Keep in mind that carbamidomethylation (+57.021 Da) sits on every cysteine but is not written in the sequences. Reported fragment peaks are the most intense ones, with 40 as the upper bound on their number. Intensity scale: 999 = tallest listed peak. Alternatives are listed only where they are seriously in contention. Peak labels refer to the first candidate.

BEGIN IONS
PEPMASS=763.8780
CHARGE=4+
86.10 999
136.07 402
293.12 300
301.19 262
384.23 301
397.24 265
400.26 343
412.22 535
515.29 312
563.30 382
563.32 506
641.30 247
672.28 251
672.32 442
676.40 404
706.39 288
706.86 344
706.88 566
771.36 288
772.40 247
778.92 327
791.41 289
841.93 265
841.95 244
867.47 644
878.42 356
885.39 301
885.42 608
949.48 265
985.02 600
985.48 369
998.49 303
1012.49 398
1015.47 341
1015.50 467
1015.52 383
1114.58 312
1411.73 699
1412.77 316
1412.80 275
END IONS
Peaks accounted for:
301.19  y3
400.26  y4
515.29  y5
1015.50  y9
1411.73  y13
86.10  immonium L/I
Candidate: STNINFYEISSDGNVPSIVHSFEDVGPK
Confidence: 60%

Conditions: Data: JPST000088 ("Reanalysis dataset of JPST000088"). This one is from Homo sapiens. Peptides were generated by digestion with trypsin. Acquired on TripleTOF 5600.